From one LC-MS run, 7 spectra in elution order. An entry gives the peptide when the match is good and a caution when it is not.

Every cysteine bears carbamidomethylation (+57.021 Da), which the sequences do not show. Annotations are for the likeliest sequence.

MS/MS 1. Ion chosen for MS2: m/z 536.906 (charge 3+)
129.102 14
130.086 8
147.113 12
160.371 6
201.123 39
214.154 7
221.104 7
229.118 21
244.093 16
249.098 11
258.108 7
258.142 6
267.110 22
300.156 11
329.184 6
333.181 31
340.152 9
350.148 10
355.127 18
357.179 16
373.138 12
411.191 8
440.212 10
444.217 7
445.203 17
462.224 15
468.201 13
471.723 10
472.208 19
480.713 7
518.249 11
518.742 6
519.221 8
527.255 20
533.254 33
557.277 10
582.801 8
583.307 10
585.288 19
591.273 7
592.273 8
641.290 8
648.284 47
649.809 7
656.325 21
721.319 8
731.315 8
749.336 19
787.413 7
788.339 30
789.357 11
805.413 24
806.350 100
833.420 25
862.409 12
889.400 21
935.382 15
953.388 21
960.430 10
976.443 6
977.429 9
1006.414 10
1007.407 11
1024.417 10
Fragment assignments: 129.10 y1-H2O, 130.09 y1-NH3, 147.11 y1, 201.12 a2, 229.12 b2, 244.09 int. QD, 258.11 int. EQ, 258.14 y2-H2O, 300.16 int. DLA, 329.18 a3, 333.18 y3, 340.15 b3-NH3, 355.13 int. EQD-H2O, 357.18 b3, 373.14 int. EQD, 444.22 y4-H2O, 462.22 y4, 468.20 y9-H2O^2+, 472.21 b4, 533.25 y5, 585.29 b5, 648.28 y6, 656.33 b6, 731.32 y7-H2O, 749.34 y7, 788.34 y8-H2O, 806.35 y8, 935.38 y9-H2O, 953.39 y9, 960.43 y10-CH4SO, 1006.41 y10-H2O, 1007.41 y10-NH3, 1024.42 y10
First choice: VEQDLAM[Oxidation]GTDAEGEK (confidence 99%)
Bonds covered: 12 of 14
Precursor neutral mass: 1607.696 Da
Order not shown by the fragments: V1-E2, G13-E14

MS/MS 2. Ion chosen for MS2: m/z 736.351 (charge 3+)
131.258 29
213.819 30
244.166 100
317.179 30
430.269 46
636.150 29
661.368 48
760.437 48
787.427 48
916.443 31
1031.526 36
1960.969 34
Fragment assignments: 244.17 y2, 430.27 y4, 661.37 b6, 760.44 b7, 787.43 y7
First choice: KVTFQGVGDEDDEDEISVPK (confidence 90%)
Bonds covered: 5 of 19
Precursor neutral mass: 2206.031 Da
Order not shown by the fragments: K1-G6, G8-E13, D14-I16, S17-V18, P19-K20

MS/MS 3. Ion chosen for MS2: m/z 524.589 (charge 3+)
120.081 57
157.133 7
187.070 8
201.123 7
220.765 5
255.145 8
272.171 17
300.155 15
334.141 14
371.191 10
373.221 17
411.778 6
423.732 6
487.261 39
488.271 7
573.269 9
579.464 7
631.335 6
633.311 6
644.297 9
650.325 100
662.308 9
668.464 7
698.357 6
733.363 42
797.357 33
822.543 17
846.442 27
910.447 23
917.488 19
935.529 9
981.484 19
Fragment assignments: 120.08 imm(F), 187.07 int. GE, 255.15 y2-NH3, 272.17 y2, 300.16 int. GEL, 334.14 int. FGE, 371.19 int. GELA, 373.22 y3, 487.26 y4, 573.27 b6-H2O, 633.31 y5-NH3, 644.30 b7-H2O, 650.33 y5, 662.31 b7, 733.36 y6-CH4SO, 797.36 y6, 846.44 y7-CH4SO, 910.45 y7, 917.49 y8-CH4SO, 981.48 y8
First choice: GSFGELALM[Oxidation]YNTPR (confidence 99%)
Bonds covered: 7 of 13
Precursor neutral mass: 1570.745 Da
Order not shown by the fragments: G1-L6, P13-R14

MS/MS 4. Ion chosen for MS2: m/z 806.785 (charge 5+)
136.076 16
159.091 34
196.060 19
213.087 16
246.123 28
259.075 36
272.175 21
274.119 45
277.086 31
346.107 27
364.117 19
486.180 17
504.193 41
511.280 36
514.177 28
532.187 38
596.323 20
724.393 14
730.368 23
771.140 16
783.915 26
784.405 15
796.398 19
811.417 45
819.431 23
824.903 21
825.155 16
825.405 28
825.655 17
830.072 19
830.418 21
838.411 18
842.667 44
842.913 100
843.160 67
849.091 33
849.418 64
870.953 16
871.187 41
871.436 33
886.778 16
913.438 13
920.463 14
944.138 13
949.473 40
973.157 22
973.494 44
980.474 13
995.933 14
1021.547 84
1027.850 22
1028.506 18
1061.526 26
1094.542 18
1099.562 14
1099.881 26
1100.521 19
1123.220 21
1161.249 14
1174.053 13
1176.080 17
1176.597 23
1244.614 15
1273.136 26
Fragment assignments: 136.08 imm(Y), 159.09 imm(W), 213.09 b2-CH4SO, 246.12 int. SW-CO, 259.08 b2-H2O, 274.12 int. SW, 277.09 b2, 346.11 b3-H2O, 364.12 b3, 511.28 y10^2+, 532.19 b4-H2O, 596.32 y6, 724.39 y7, 783.92 y15^2+, 784.41 y22^3+, 811.42 y8, 819.43 y16^2+, 830.07 y23^3+, 849.09 y24^3+, 849.42 y24^3+ 13C, 886.78 y25^3+, 920.46 y26^3+, 949.47 y27^3+, 973.16 y28^3+, 973.49 y28^3+ 13C, 1021.55 y10, 1094.54 y21^2+, 1123.22 y32^3+, 1176.08 y22^2+, 1244.61 y23^2+, 1273.14 y24^2+
First choice: EM[Oxidation]SWIADTYASTIGHYDINAHACVTGKPISQGGIHGR (confidence 90%)
Bonds covered: 17 of 36
Precursor neutral mass: 4028.889 Da
Order not shown by the fragments: E1-M2, W4-I5, A6-Y9, D17-H21, C23-K27, P28-I29, G32-R37

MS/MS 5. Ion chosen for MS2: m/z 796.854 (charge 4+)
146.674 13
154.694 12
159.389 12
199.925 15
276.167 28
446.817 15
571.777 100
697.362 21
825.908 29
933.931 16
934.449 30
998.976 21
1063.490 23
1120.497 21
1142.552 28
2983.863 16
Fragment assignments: 276.17 y2, 697.36 y11^2+, 825.91 y13^2+, 933.93 y15^2+, 1120.50 y18^2+
First choice: QGMDLSANQDEETDQETFQLEIDRDTR (confidence 60%)
Precursor neutral mass: 3183.387 Da

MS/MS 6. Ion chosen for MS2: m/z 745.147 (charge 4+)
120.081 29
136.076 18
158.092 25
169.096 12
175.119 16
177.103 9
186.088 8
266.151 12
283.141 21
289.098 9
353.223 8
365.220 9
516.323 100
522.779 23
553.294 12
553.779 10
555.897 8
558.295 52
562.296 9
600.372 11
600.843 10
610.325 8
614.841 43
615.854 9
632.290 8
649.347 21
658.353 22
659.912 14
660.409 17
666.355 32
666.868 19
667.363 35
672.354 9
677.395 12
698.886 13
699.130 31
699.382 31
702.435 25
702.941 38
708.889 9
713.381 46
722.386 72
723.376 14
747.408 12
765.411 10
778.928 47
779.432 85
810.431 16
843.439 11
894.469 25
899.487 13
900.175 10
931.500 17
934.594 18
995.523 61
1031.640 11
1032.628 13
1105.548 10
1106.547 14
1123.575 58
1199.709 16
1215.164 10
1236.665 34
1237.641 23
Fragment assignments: 120.08 imm(F), 158.09 a2, 175.12 y1, 186.09 b2, 266.15 int. APP, 283.14 b3, 365.22 int. PPAV, 553.29 y9-H2O^2+, 553.78 y9-NH3^2+, 562.30 y9^2+, 610.33 y10-NH3^2+, 666.36 y5, 666.87 y11-NH3^2+, 672.35 y17^3+, 779.43 y6, 894.47 y7, 931.50 y26^3+, 995.52 y8, 1105.55 y9-H2O, 1106.55 y9-NH3, 1123.58 y9, 1236.67 y10
First choice: NAPPAVAAAVTHEAISQLLQTDLSEFKR (confidence 90%)
Bonds covered: 10 of 27
Precursor neutral mass: 2976.559 Da
Order not shown by the fragments: N1-A2, P4-T11, H12-L18, S24-K27

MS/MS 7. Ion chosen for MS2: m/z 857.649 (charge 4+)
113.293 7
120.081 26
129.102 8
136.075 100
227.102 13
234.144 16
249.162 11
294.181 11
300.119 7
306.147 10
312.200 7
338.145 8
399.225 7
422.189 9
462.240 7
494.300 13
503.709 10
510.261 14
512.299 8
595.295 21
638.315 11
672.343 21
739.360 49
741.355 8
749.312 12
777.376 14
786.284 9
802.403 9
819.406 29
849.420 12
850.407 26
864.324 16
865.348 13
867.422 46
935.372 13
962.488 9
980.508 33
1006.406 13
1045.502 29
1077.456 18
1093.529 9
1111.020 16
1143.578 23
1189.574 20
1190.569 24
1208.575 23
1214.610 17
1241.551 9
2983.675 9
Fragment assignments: 120.08 imm(F), 129.10 y1-H2O, 136.08 imm(Y), 227.10 int. PE, 234.14 y2, 306.15 int. AAY, 399.23 b4, 494.30 b5-H2O, 510.26 y4, 512.30 b5, 638.32 y5, 672.34 b6, 739.36 y6, 819.41 b7, 849.42 y7-H2O, 850.41 y7-NH3, 867.42 y7, 962.49 y8-H2O, 980.51 y8, 1045.50 b9, 1143.58 y9, 1190.57 b10-H2O, 1208.58 b10, 1214.61 y10
First choice: SPLTICFPEYPGSNTYEDAAAYIQTQFESK (confidence 90%)
Bonds covered: 14 of 29
Precursor neutral mass: 3426.567 Da
Order not shown by the fragments: S1-T4, P8-E9, P11-A20, F27-E28, S29-K30

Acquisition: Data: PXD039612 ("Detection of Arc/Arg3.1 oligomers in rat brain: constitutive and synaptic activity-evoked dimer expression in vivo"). Sample organism: Rattus norvegicus. The study asks whether Arc/Arg3.1 forms oligomers in mammalian brain, using in situ crosslinking, Arc immunoprecipitation and SDS-PAGE. Gel bands matching Arc monomer, dimer or oligomer sizes were excised and analysed by LC-MS/MS to confirm Arc in them. Dentate gyrus tissue after LTP induction in rats was compared with contralateral control tissue by immunoblotting. The sample was digested using trypsin. Fragment spectra were generated by HCD and measured on Orbitrap Exploris 480.